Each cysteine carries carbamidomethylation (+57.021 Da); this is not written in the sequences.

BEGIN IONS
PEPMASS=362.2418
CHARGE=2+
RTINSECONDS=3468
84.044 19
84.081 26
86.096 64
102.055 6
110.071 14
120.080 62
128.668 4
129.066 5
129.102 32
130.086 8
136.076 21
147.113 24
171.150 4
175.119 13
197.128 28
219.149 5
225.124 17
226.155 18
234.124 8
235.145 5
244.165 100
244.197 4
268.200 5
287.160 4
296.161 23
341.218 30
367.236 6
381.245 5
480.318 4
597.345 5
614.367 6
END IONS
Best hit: LVLPGPK [0.70]
Measured neutral mass: 722.469 Da
Fragment annotation:
244.165  y2
86.096  Imm-L/I
129.102  y1-H2O
84.081  Imm-K-NH3
147.113  y1
226.155  y2-H2O
130.086  y1-NH3
367.236  int. VLPG
480.318  b5

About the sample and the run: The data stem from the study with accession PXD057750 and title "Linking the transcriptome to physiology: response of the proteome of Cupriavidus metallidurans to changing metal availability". Sample source (organism): Cupriavidus metallidurans CH34. The sample: medium: Tris-buffered mineral salt medium with sodium gluconate. Protease for the digest: trypsin. The instrument was Orbitrap Exploris 480, and the fragmentation method was HCD.